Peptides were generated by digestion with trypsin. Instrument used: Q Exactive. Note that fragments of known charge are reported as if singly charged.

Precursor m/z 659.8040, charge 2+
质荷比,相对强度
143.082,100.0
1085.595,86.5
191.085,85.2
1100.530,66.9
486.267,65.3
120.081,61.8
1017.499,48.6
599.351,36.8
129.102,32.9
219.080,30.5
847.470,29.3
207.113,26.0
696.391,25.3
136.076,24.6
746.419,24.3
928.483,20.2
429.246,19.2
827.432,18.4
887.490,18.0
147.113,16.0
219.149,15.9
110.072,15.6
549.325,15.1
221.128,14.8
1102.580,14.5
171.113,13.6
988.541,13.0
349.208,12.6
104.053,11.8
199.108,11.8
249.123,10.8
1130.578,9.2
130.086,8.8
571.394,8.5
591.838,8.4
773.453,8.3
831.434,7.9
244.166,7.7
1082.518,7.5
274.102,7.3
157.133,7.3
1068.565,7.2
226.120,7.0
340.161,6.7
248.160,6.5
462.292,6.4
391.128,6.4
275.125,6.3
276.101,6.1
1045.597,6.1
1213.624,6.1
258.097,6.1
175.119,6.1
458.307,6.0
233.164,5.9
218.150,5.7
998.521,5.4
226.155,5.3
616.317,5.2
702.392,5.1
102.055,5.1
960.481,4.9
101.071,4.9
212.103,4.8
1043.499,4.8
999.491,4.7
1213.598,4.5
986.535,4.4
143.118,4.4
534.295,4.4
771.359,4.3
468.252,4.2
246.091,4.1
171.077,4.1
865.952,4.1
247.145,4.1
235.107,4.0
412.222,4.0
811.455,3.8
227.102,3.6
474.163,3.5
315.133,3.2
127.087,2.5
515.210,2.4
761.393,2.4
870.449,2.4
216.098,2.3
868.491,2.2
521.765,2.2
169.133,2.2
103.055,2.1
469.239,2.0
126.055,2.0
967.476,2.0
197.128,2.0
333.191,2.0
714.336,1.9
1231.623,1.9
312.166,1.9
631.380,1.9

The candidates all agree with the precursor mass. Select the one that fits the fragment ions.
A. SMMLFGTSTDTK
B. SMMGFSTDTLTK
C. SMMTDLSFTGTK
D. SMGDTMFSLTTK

Answer: D, SMGDTMFSLTTK. Matched ions (b and y): 4 for A, 5 for B, 4 for C and 13 for D.

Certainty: very strong, 99%
Identified fragments: 104.05 -> immonium M | 120.08 -> immonium F | 129.10 -> y1-H2O | 130.09 -> y1-NH3 | 147.11 -> y1 | 191.09 -> a2 | 219.08 -> b2 | 248.16 -> y2 | 274.10 -> int(GDT) | 276.10 -> b3 | 349.21 -> y3 | 391.13 -> b4 | 462.29 -> y4 | 474.16 -> b5-H2O | 549.33 -> y5 | 696.39 -> y6 | 827.43 -> y7 | 928.48 -> y8 | 1043.50 -> y9 | 1082.52 -> y10-H2O | 1100.53 -> y10